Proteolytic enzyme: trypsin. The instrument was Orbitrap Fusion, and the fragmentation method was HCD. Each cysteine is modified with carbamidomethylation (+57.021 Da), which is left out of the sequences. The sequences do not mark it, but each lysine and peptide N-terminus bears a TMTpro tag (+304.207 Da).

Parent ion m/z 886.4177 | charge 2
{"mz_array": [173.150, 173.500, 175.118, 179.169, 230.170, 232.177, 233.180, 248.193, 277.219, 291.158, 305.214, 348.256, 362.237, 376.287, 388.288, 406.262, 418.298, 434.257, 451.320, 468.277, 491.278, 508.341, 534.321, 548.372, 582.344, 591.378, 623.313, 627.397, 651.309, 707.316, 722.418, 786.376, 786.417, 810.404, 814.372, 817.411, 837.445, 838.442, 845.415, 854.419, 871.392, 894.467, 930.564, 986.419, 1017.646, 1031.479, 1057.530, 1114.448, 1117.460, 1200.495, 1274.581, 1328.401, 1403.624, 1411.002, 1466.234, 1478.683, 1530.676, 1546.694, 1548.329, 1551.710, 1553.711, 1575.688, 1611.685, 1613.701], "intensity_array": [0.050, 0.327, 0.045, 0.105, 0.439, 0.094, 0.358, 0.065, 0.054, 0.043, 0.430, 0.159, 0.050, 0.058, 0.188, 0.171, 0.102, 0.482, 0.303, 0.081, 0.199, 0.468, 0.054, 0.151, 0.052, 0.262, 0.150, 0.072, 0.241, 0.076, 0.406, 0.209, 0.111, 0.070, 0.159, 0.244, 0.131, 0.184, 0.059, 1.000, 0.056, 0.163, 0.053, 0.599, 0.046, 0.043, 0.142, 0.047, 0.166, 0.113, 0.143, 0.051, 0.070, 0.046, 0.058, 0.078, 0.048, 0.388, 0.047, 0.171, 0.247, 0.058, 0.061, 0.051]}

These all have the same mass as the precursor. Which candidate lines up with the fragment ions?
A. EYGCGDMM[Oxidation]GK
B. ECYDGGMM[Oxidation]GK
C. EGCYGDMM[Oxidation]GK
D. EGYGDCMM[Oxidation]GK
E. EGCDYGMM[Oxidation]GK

Option: C; peptide: EGCYGDMM[Oxidation]GK.

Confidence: probable, 95%
Annotation: 451.320 is y1, 508.341 is y2, 786.417 is y4, 434.257 is b1, 491.278 is b2, 651.309 is b3, 814.372 is b4, 871.392 is b5, 986.419 is b6, 1117.460 is b7, 591.378 is y3-CH4SO, 722.418 is y4-CH4SO, 837.445 is y5-CH4SO, 894.467 is y6-CH4SO, 1057.530 is y7-CH4SO, 1274.581 is y9-CH4SO, 1200.495 is b8-CH4SO, 406.262 is a1, 623.313 is a3, 786.376 is a4, 854.419 is parent-CH4SO++, 305.214 is cleaved tag